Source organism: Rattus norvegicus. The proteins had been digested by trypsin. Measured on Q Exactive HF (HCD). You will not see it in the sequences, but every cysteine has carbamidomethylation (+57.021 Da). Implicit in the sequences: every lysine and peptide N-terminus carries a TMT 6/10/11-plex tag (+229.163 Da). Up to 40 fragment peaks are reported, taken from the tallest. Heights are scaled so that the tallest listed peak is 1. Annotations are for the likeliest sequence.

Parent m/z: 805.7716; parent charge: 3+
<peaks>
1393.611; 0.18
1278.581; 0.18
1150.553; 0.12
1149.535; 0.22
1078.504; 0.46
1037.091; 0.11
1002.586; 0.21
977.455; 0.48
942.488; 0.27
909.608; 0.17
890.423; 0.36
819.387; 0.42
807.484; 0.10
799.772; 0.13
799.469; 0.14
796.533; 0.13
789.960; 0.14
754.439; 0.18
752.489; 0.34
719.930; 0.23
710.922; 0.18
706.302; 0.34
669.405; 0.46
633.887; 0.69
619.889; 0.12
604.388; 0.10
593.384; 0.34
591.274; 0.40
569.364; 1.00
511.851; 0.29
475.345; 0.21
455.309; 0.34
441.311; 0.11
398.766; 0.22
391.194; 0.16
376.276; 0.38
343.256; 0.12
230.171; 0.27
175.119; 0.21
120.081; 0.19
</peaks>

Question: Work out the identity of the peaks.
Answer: y1 at 175.119; y3 at 391.194; y5 at 591.274; y6 at 706.302; y7 at 819.387; y8 at 890.423; y9 at 977.455; y10 at 1078.504; y11 at 1149.535; y12 at 1278.581; y13 at 1393.611; b5 at 796.533; b5++ at 398.766; b6 at 909.608; b6++ at 455.309; b7++ at 511.851; b8++ at 569.364; b9++ at 633.887; b10++ at 669.405; b11++ at 719.930; b11-H2O++ at 710.922; b12-H2O++ at 754.439; b13-H2O++ at 789.960; parent-H2O+++ at 799.772; cleaved tag at 230.171

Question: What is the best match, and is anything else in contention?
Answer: RPTVLILDEATSALDAESER (99%)